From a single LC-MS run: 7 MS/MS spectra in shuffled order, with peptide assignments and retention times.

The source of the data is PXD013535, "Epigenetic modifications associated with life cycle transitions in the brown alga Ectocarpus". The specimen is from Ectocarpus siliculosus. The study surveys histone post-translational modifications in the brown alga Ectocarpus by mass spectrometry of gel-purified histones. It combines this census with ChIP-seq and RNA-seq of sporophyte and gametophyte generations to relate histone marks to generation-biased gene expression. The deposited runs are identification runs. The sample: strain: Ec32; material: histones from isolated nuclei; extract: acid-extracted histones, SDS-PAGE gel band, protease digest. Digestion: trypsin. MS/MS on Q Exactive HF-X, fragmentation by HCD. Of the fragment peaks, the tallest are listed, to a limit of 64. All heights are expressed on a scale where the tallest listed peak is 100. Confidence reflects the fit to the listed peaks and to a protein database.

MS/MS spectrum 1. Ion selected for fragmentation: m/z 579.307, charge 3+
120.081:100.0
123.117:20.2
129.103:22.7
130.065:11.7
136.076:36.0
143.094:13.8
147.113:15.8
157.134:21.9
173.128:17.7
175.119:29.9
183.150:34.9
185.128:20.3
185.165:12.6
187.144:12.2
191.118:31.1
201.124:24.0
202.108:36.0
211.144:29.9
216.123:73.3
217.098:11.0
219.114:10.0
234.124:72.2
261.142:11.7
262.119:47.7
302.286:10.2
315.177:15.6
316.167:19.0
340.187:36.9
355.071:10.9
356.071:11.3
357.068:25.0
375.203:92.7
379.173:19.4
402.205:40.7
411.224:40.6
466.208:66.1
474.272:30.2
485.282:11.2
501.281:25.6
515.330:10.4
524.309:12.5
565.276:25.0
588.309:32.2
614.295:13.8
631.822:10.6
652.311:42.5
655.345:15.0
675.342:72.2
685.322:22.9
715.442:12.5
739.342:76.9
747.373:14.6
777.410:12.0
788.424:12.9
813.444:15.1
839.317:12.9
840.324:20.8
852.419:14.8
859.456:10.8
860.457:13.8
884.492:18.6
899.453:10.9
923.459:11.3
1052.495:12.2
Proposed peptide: NFLVPLEALSSVSGM[Oxidation]R [secure, 99%]
What each peak is:
120.081:100.0 (immonium F)
123.117:20.2 (?)
129.103:22.7 (?)
130.065:11.7 (?)
136.076:36.0 (?)
143.094:13.8 (?)
147.113:15.8 (?)
157.134:21.9 (int(AL-CO))
173.128:17.7 (int(LS-CO))
175.119:29.9 (y1)
183.150:34.9 (int(PL-CO))
185.128:20.3 (int(AL))
185.165:12.6 (?)
187.144:12.2 (?)
191.118:31.1 (?)
201.124:24.0 (int(LS))
202.108:36.0 (?)
211.144:29.9 (int(PL))
216.123:73.3 (?)
217.098:11.0 (?)
219.114:10.0 (?)
234.124:72.2 (a2)
261.142:11.7 (?)
262.119:47.7 (b2)
302.286:10.2 (?)
315.177:15.6 (y3-CH4SO)
316.167:19.0 (?)
340.187:36.9 (int(PLE))
355.071:10.9 (?)
356.071:11.3 (?)
357.068:25.0 (?)
375.203:92.7 (b3)
379.173:19.4 (y3)
402.205:40.7 (?)
411.224:40.6 (int(PLEA))
466.208:66.1 (y4)
474.272:30.2 (b4)
485.282:11.2 (?)
501.281:25.6 (y5-CH4SO)
515.330:10.4 (?)
524.309:12.5 (int(PLEAL))
565.276:25.0 (y5)
588.309:32.2 (y6-CH4SO)
614.295:13.8 (?)
631.822:10.6 (y12++)
652.311:42.5 (y6)
655.345:15.0 (?)
675.342:72.2 (y7-CH4SO)
685.322:22.9 (?)
715.442:12.5 (?)
739.342:76.9 (y7)
747.373:14.6 (?)
777.410:12.0 (?)
788.424:12.9 (y8-CH4SO)
813.444:15.1 (b7)
839.317:12.9 (?)
840.324:20.8 (?)
852.419:14.8 (y8)
859.456:10.8 (?)
860.457:13.8 (?)
884.492:18.6 (b8)
899.453:10.9 (?)
923.459:11.3 (y9)
1052.495:12.2 (y10)
RT (min): 89.8

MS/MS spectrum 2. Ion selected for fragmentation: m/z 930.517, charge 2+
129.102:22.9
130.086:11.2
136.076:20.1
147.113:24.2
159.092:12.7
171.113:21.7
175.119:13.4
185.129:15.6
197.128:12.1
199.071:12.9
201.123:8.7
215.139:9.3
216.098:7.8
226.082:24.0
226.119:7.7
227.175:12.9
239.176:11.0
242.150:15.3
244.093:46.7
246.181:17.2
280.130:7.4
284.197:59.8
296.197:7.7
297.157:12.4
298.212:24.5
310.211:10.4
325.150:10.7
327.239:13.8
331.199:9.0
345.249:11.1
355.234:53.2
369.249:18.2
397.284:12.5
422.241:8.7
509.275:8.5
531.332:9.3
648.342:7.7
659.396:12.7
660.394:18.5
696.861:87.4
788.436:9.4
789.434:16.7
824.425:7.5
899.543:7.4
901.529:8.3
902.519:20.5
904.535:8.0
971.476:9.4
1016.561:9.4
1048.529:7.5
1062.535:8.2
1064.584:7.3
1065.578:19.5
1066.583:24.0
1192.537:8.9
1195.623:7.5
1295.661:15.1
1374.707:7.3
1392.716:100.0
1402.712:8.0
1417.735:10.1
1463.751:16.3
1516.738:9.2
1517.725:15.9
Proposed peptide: VAILAPPQVFTFASSPSK [secure, 99%]
What each peak is:
129.102:22.9 (y1-H2O)
130.086:11.2 (y1-NH3)
136.076:20.1 (?)
147.113:24.2 (y1)
159.092:12.7 (?)
171.113:21.7 (b2)
175.119:13.4 (?)
185.129:15.6 (?)
197.128:12.1 (?)
199.071:12.9 (?)
201.123:8.7 (?)
215.139:9.3 (?)
216.098:7.8 (?)
226.082:24.0 (?)
226.119:7.7 (?)
227.175:12.9 (?)
239.176:11.0 (?)
242.150:15.3 (?)
244.093:46.7 (?)
246.181:17.2 (?)
280.130:7.4 (?)
284.197:59.8 (b3)
296.197:7.7 (?)
297.157:12.4 (?)
298.212:24.5 (int(AIL))
310.211:10.4 (?)
325.150:10.7 (?)
327.239:13.8 (?)
331.199:9.0 (y3)
345.249:11.1 (?)
355.234:53.2 (?)
369.249:18.2 (int(AILA))
397.284:12.5 (b4)
422.241:8.7 (int(PPQV))
509.275:8.5 (?)
531.332:9.3 (?)
648.342:7.7 (y12++)
659.396:12.7 (?)
660.394:18.5 (?)
696.861:87.4 (y13++)
788.436:9.4 (?)
789.434:16.7 (?)
824.425:7.5 (?)
899.543:7.4 (?)
901.529:8.3 (?)
902.519:20.5 (?)
904.535:8.0 (?)
971.476:9.4 (y9)
1016.561:9.4 (?)
1048.529:7.5 (?)
1062.535:8.2 (?)
1064.584:7.3 (?)
1065.578:19.5 (?)
1066.583:24.0 (?)
1192.537:8.9 (?)
1195.623:7.5 (?)
1295.661:15.1 (y12)
1374.707:7.3 (y13-H2O)
1392.716:100.0 (y13)
1402.712:8.0 (?)
1417.735:10.1 (?)
1463.751:16.3 (y14)
1516.738:9.2 (?)
1517.725:15.9 (?)
RT (min): 86.2

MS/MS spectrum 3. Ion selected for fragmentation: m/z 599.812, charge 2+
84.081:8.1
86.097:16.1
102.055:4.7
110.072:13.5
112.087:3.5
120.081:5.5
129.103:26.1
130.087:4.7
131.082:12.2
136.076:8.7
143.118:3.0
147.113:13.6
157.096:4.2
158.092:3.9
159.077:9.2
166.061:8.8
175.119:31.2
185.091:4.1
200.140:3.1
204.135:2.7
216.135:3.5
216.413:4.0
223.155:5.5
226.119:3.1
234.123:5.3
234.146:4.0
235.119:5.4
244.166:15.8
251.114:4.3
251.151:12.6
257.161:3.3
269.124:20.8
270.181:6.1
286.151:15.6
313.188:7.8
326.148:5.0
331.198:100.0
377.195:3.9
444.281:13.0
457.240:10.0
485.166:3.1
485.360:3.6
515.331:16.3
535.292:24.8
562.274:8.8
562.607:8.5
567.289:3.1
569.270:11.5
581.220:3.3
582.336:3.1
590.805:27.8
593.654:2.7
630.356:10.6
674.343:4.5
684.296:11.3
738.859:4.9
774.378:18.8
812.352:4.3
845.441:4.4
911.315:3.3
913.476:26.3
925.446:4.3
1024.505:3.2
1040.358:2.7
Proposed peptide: ERPADDQLVR [secure, 99%]
What each peak is:
84.081:8.1 (?)
86.097:16.1 (immonium L/I)
102.055:4.7 (a1)
110.072:13.5 (?)
112.087:3.5 (immonium R-NH3)
120.081:5.5 (?)
129.103:26.1 (?)
130.087:4.7 (?)
131.082:12.2 (?)
136.076:8.7 (?)
143.118:3.0 (?)
147.113:13.6 (?)
157.096:4.2 (?)
158.092:3.9 (y1-NH3)
159.077:9.2 (?)
166.061:8.8 (?)
175.119:31.2 (y1)
185.091:4.1 (?)
200.140:3.1 (?)
204.135:2.7 (?)
216.135:3.5 (?)
216.413:4.0 (?)
223.155:5.5 (?)
226.119:3.1 (?)
234.123:5.3 (?)
234.146:4.0 (?)
235.119:5.4 (?)
244.166:15.8 (?)
251.114:4.3 (?)
251.151:12.6 (?)
257.161:3.3 (y2-NH3)
269.124:20.8 (b2-NH3)
270.181:6.1 (?)
286.151:15.6 (b2)
313.188:7.8 (?)
326.148:5.0 (?)
331.198:100.0 (?)
377.195:3.9 (?)
444.281:13.0 (?)
457.240:10.0 (y8++)
485.166:3.1 (?)
485.360:3.6 (?)
515.331:16.3 (y4)
535.292:24.8 (y9++)
562.274:8.8 (?)
562.607:8.5 (?)
567.289:3.1 (?)
569.270:11.5 (b5)
581.220:3.3 (?)
582.336:3.1 (?)
590.805:27.8 (parent-H2O++)
593.654:2.7 (?)
630.356:10.6 (y5)
674.343:4.5 (?)
684.296:11.3 (b6)
738.859:4.9 (?)
774.378:18.8 (?)
812.352:4.3 (b7)
845.441:4.4 (?)
911.315:3.3 (?)
913.476:26.3 (y8)
925.446:4.3 (b8)
1024.505:3.2 (b9)
1040.358:2.7 (?)
RT (min): 25.7

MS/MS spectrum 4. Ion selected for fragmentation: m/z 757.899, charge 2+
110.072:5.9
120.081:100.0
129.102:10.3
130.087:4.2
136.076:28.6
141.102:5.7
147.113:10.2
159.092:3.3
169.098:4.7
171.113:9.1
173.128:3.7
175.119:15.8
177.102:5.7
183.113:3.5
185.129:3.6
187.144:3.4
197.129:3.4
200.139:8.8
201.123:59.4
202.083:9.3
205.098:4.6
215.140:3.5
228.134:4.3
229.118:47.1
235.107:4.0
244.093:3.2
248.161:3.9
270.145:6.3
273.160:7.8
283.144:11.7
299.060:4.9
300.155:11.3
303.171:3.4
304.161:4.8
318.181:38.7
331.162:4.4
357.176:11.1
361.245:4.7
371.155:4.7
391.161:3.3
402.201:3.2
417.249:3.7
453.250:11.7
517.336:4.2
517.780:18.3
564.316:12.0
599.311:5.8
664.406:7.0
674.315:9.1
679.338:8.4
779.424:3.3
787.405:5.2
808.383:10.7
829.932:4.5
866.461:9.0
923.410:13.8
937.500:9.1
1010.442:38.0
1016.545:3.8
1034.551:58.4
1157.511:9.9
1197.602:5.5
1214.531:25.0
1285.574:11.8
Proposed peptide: LGFYPASDFGVLTK [secure, 99%]
What each peak is:
110.072:5.9 (?)
120.081:100.0 (immonium F)
129.102:10.3 (y1-H2O)
130.087:4.2 (y1-NH3)
136.076:28.6 (immonium Y)
141.102:5.7 (int(PA-CO))
147.113:10.2 (y1)
159.092:3.3 (?)
169.098:4.7 (int(PA))
171.113:9.1 (b2)
173.128:3.7 (?)
175.119:15.8 (?)
177.102:5.7 (int(GF-CO))
183.113:3.5 (?)
185.129:3.6 (?)
187.144:3.4 (int(LT-CO))
197.129:3.4 (int(LT-H2O))
200.139:8.8 (?)
201.123:59.4 (?)
202.083:9.3 (?)
205.098:4.6 (int(GF))
215.140:3.5 (int(LT))
228.134:4.3 (?)
229.118:47.1 (?)
235.107:4.0 (?)
244.093:3.2 (?)
248.161:3.9 (y2)
270.145:6.3 (?)
273.160:7.8 (?)
283.144:11.7 (?)
299.060:4.9 (?)
300.155:11.3 (?)
303.171:3.4 (?)
304.161:4.8 (?)
318.181:38.7 (b3)
331.162:4.4 (?)
357.176:11.1 (?)
361.245:4.7 (y3)
371.155:4.7 (int(PASD))
391.161:3.3 (?)
402.201:3.2 (?)
417.249:3.7 (?)
453.250:11.7 (?)
517.336:4.2 (y5)
517.780:18.3 (y10++)
564.316:12.0 (?)
599.311:5.8 (y11++)
664.406:7.0 (y6)
674.315:9.1 (?)
679.338:8.4 (?)
779.424:3.3 (y7)
787.405:5.2 (?)
808.383:10.7 (?)
829.932:4.5 (?)
866.461:9.0 (y8)
923.410:13.8 (?)
937.500:9.1 (y9)
1010.442:38.0 (?)
1016.545:3.8 (y10-H2O)
1034.551:58.4 (y10)
1157.511:9.9 (?)
1197.602:5.5 (?)
1214.531:25.0 (?)
1285.574:11.8 (?)
Likely interfering peptide: DLAGFSDEDFLER, 2+, precursor 757.34. Ions: y1 175.119, b2 229.118, b3 300.155, y2 304.161, b4 357.176, y3 417.249, y4 564.316, y5 679.338, y6 808.383, y7 923.410, y8 1010.442, y9 1157.511, y10 1214.531, y11 1285.574
RT (min): 81.2

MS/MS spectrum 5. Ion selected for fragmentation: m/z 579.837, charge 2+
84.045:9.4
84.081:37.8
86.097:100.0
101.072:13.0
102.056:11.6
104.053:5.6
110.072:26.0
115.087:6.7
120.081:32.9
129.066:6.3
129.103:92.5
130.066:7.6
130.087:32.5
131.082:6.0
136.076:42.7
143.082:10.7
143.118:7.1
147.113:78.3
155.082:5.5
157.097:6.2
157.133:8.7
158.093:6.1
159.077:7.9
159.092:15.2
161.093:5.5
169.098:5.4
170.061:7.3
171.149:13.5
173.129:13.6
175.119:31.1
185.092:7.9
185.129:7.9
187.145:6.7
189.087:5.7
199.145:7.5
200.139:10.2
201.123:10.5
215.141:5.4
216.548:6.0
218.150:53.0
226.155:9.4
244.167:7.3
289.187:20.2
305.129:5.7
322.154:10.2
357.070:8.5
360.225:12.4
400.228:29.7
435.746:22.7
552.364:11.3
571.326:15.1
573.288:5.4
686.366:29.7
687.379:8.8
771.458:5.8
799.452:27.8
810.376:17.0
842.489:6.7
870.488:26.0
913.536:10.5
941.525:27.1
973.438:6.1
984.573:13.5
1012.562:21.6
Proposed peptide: RMVEGILAAAK [secure, 99%]
What each peak is:
84.045:9.4 (immonium E-H2O)
84.081:37.8 (immonium K-NH3)
86.097:100.0 (immonium L/I)
101.072:13.0 (?)
102.056:11.6 (immonium E)
104.053:5.6 (immonium M)
110.072:26.0 (?)
115.087:6.7 (int(AA-CO))
120.081:32.9 (?)
129.066:6.3 (?)
129.103:92.5 (y1-H2O)
130.066:7.6 (?)
130.087:32.5 (y1-NH3)
131.082:6.0 (?)
136.076:42.7 (?)
143.082:10.7 (int(AA))
143.118:7.1 (?)
147.113:78.3 (y1)
155.082:5.5 (?)
157.097:6.2 (?)
157.133:8.7 (int(LA-CO))
158.093:6.1 (?)
159.077:7.9 (?)
159.092:15.2 (?)
161.093:5.5 (?)
169.098:5.4 (?)
170.061:7.3 (?)
171.149:13.5 (?)
173.129:13.6 (?)
175.119:31.1 (?)
185.092:7.9 (?)
185.129:7.9 (int(LA))
187.145:6.7 (?)
189.087:5.7 (?)
199.145:7.5 (?)
200.139:10.2 (y2-H2O)
201.123:10.5 (y2-NH3)
215.141:5.4 (?)
216.548:6.0 (?)
218.150:53.0 (y2)
226.155:9.4 (?)
244.167:7.3 (?)
289.187:20.2 (y3)
305.129:5.7 (?)
322.154:10.2 (?)
357.070:8.5 (?)
360.225:12.4 (y4)
400.228:29.7 (b7++)
435.746:22.7 (b8++)
552.364:11.3 (?)
571.326:15.1 (parent-NH3++)
573.288:5.4 (b5)
686.366:29.7 (b6)
687.379:8.8 (?)
771.458:5.8 (a7)
799.452:27.8 (b7)
810.376:17.0 (?)
842.489:6.7 (a8)
870.488:26.0 (b8)
913.536:10.5 (a9)
941.525:27.1 (b9)
973.438:6.1 (?)
984.573:13.5 (a10)
1012.562:21.6 (b10)
RT (min): 41.8

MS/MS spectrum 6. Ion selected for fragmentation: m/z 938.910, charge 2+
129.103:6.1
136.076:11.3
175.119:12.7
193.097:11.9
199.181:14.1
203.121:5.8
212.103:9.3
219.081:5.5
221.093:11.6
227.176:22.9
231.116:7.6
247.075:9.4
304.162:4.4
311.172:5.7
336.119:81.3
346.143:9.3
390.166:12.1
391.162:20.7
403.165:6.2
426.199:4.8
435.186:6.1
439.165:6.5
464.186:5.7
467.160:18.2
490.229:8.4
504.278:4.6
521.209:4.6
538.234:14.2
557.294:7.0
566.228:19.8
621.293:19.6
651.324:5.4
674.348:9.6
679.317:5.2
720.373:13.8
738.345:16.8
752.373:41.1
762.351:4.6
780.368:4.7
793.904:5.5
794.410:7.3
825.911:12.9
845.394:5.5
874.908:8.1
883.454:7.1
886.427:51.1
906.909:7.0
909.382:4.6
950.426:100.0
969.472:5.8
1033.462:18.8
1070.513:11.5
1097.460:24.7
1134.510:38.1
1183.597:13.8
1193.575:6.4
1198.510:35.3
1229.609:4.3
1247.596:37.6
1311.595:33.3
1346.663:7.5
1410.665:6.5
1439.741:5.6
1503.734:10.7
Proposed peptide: GYDMVLTM[Oxidation]PDSM[Oxidation]SLER [secure, 99%]
What each peak is:
129.103:6.1 (?)
136.076:11.3 (immonium Y)
175.119:12.7 (y1)
193.097:11.9 (a2)
199.181:14.1 (?)
203.121:5.8 (int(MV-CO))
212.103:9.3 (?)
219.081:5.5 (int(DM-CO))
221.093:11.6 (b2)
227.176:22.9 (?)
231.116:7.6 (int(MV))
247.075:9.4 (int(DM))
304.162:4.4 (y2)
311.172:5.7 (?)
336.119:81.3 (b3)
346.143:9.3 (int(DMV))
390.166:12.1 (?)
391.162:20.7 (?)
403.165:6.2 (?)
426.199:4.8 (?)
435.186:6.1 (?)
439.165:6.5 (a4)
464.186:5.7 (?)
467.160:18.2 (b4)
490.229:8.4 (?)
504.278:4.6 (y4)
521.209:4.6 (?)
538.234:14.2 (a5)
557.294:7.0 (?)
566.228:19.8 (b5)
621.293:19.6 (?)
651.324:5.4 (?)
674.348:9.6 (y6-CH4SO)
679.317:5.2 (b6)
720.373:13.8 (?)
738.345:16.8 (y6)
752.373:41.1 (?)
762.351:4.6 (b7-H2O)
780.368:4.7 (b7)
793.904:5.5 (?)
794.410:7.3 (?)
825.911:12.9 (?)
845.394:5.5 (?)
874.908:8.1 (?)
883.454:7.1 (?)
886.427:51.1 (y8-CH4SO)
906.909:7.0 (parent-CH4SO++)
909.382:4.6 (b8-H2O)
950.426:100.0 (y8)
969.472:5.8 (?)
1033.462:18.8 (y9-CH4SO)
1070.513:11.5 (?)
1097.460:24.7 (y9)
1134.510:38.1 (y10-CH4SO)
1183.597:13.8 (?)
1193.575:6.4 (?)
1198.510:35.3 (y10)
1229.609:4.3 (?)
1247.596:37.6 (y11-CH4SO)
1311.595:33.3 (y11)
1346.663:7.5 (y12-CH4SO)
1410.665:6.5 (y12)
1439.741:5.6 (?)
1503.734:10.7 (?)
RT (min): 63.5

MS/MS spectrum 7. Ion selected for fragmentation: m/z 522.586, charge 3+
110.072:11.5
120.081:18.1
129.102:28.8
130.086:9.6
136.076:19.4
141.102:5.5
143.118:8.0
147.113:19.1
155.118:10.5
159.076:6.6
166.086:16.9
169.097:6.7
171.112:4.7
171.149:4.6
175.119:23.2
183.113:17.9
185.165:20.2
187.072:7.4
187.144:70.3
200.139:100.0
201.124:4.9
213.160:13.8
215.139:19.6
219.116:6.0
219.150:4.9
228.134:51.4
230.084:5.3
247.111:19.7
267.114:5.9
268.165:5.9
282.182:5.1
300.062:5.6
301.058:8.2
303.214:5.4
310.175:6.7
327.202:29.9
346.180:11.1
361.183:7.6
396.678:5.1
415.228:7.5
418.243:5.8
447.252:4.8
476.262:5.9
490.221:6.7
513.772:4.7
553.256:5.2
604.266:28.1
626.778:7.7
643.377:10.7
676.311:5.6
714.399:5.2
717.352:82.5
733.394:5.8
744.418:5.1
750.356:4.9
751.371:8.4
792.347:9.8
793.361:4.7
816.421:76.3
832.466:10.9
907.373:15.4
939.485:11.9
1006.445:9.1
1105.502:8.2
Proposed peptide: TIVM[Oxidation]VVDSGDDDRK [secure, 99%]
What each peak is:
110.072:11.5 (?)
120.081:18.1 (?)
129.102:28.8 (y1-H2O)
130.086:9.6 (y1-NH3)
136.076:19.4 (?)
141.102:5.5 (?)
143.118:8.0 (?)
147.113:19.1 (y1)
155.118:10.5 (?)
159.076:6.6 (?)
166.086:16.9 (?)
169.097:6.7 (?)
171.112:4.7 (?)
171.149:4.6 (?)
175.119:23.2 (?)
183.113:17.9 (?)
185.165:20.2 (?)
187.072:7.4 (?)
187.144:70.3 (a2)
200.139:100.0 (?)
201.124:4.9 (?)
213.160:13.8 (?)
215.139:19.6 (b2)
219.116:6.0 (?)
219.150:4.9 (?)
228.134:51.4 (?)
230.084:5.3 (?)
247.111:19.7 (?)
267.114:5.9 (?)
268.165:5.9 (?)
282.182:5.1 (?)
300.062:5.6 (?)
301.058:8.2 (?)
303.214:5.4 (y2)
310.175:6.7 (?)
327.202:29.9 (?)
346.180:11.1 (?)
361.183:7.6 (?)
396.678:5.1 (y7++)
415.228:7.5 (?)
418.243:5.8 (y3)
447.252:4.8 (?)
476.262:5.9 (?)
490.221:6.7 (?)
513.772:4.7 (?)
553.256:5.2 (y10++)
604.266:28.1 (?)
626.778:7.7 (y11++)
643.377:10.7 (?)
676.311:5.6 (y12++)
714.399:5.2 (?)
717.352:82.5 (?)
733.394:5.8 (?)
744.418:5.1 (?)
750.356:4.9 (?)
751.371:8.4 (?)
792.347:9.8 (y7)
793.361:4.7 (?)
816.421:76.3 (?)
832.466:10.9 (?)
907.373:15.4 (y8)
939.485:11.9 (?)
1006.445:9.1 (y9)
1105.502:8.2 (y10)
RT (min): 36.7